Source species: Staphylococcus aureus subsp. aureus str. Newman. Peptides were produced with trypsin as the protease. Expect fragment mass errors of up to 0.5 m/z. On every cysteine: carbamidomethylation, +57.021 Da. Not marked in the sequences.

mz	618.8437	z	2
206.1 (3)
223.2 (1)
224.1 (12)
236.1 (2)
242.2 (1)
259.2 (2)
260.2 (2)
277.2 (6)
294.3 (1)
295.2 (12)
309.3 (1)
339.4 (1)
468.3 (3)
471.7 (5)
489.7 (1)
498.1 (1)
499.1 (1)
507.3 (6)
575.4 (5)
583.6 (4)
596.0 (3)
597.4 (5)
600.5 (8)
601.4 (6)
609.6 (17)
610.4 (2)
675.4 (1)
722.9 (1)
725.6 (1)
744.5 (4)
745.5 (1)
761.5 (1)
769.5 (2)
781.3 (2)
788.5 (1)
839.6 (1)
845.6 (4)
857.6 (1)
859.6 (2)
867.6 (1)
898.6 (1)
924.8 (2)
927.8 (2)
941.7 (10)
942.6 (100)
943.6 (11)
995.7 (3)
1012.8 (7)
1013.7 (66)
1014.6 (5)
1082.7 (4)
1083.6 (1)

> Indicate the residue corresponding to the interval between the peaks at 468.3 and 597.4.
The difference is 129.1, which corresponds to glutamate (E), residue mass 129.0.

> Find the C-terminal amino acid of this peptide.
Lysine, i.e. K.

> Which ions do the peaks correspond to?
  468.3 y4
  597.4 y5
  744.5 y6
  845.6 y7
  942.6 y8
  1013.7 y9
  507.3 y9²⁺
  575.4 y10²⁺
  224.1 b2
  295.2 b3
  769.5 b7
  898.6 b8
  1082.7 b10
  995.7 y9-H2O
  206.1 b2-H2O
  277.2 b3-H2O
  609.6 precursor-H2O²⁺
  745.5 y6+i
  943.6 y8+i
  1014.6 y9+i
  1083.6 b10+i

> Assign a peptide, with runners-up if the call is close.
SK[Label:13C(6)15N(2)]APTFEEALK[Label:13C(6)15N(2)]
Estimated probability: 99%
Other candidates: -

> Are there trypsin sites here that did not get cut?
Count: 0.